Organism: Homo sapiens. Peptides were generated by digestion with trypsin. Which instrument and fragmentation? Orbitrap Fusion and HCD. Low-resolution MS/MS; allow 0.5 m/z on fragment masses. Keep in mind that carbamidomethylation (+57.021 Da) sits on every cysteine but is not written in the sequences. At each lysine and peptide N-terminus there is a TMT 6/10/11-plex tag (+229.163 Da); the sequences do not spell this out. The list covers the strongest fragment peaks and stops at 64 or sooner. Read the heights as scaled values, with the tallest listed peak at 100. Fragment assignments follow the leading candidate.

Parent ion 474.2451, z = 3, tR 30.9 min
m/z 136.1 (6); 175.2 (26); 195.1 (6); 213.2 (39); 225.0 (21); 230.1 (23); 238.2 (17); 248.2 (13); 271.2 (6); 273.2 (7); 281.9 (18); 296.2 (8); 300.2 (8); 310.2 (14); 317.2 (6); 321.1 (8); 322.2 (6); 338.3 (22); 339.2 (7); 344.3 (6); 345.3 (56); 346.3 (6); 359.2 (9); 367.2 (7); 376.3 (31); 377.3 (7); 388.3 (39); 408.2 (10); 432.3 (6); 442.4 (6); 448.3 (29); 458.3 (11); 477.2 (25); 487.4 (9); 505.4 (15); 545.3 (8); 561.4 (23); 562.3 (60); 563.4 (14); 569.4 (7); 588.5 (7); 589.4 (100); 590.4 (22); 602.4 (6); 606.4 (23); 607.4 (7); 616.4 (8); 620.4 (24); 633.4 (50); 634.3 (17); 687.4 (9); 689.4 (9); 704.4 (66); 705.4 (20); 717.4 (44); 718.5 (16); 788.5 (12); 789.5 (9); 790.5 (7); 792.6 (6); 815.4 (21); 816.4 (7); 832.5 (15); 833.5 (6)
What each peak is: 175.2 (y1 +R) | 338.3 (y2 +Y) | 238.2 (y3 2+ +H) | 562.3 (y4 +S) | 281.9 (y4 2+) | 633.4 (y5 +A) | 704.4 (y6 +A) | 832.5 (y7 +Q) | 345.3 (b1 +D) | 589.4 (b3 +ML) | 717.4 (b4 +Q) | 788.5 (b5 +A) | 545.3 (y4-NH3) | 687.4 (y6-NH3) | 815.4 (y7-NH3) | 448.3 (a2) | 561.4 (a3) | 689.4 (a4) | 458.3 (b2-H2O or y3-NH3) | 136.1 (immonium Y) | 563.4 (y4 13C) | 590.4 (b3 13C) | 634.3 (y5 13C) | 705.4 (y6 13C) | 718.5 (b4 13C) | 816.4 (y7-NH3 13C) | 833.5 (y7 13C)
Peptide matches:
  DMLQAASHYR (confidence 99%)
Theoretical neutral mass: 1419.7132 Da | Mass error: +0.2 ppm | Species: Homo sapiens | Measured neutral mass: 1419.713 Da